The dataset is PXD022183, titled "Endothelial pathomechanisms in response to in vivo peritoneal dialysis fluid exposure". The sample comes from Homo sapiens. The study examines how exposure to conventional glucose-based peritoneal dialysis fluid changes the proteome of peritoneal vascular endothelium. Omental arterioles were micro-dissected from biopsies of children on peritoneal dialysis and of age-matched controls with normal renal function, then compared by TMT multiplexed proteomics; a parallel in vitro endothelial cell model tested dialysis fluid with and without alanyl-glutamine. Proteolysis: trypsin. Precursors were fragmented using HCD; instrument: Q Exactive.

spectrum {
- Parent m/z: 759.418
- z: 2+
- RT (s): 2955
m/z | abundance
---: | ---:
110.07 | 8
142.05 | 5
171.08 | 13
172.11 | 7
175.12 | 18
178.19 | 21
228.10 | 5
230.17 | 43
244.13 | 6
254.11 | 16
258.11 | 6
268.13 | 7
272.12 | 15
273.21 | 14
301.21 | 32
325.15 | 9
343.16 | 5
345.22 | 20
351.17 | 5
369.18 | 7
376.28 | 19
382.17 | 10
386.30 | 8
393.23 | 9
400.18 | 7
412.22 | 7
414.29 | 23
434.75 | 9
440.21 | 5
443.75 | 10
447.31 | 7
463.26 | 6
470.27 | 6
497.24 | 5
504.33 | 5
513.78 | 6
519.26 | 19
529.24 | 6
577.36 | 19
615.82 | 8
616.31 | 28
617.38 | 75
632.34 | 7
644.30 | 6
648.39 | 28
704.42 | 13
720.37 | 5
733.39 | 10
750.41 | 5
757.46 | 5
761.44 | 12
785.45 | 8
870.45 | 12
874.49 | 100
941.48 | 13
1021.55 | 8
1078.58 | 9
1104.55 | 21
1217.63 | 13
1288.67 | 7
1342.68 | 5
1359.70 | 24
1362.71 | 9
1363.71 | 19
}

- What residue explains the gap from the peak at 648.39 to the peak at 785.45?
  The observed gap, 137.06, agrees with the residue mass of histidine (H), 137.06.

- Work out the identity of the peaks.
  m/z 175.12: y1 +R
m/z 345.22: y3 +GL
m/z 632.34: y6 +ASE
m/z 733.39: y7 +T
m/z 870.45: y8 +H
m/z 941.48: y9 +A
m/z 1104.55: y10 +Y
m/z 1217.63: y11 +I
m/z 301.21: b1 +(tmt)-A
m/z 414.29: b2 +I
m/z 577.36: b3 +Y
m/z 648.39: b4 +A
m/z 785.45: b5 +H
m/z 443.75: b6++ +T
m/z 615.82: b10++
m/z 434.75: b6-H2O++
m/z 470.27: b7-H2O++
m/z 513.78: b8-H2O++
m/z 273.21: a1
m/z 386.30: a2
m/z 757.46: a5
m/z 750.41: parent-H2O++
m/z 110.07: immonium H
m/z 230.17: intact tag

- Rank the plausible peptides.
  1. (tmt)-AIYAHTASEGLR | firm

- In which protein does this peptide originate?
  Collagen alpha-1(XIV) chain (COL14A1, Q05707), residues 424 to 435.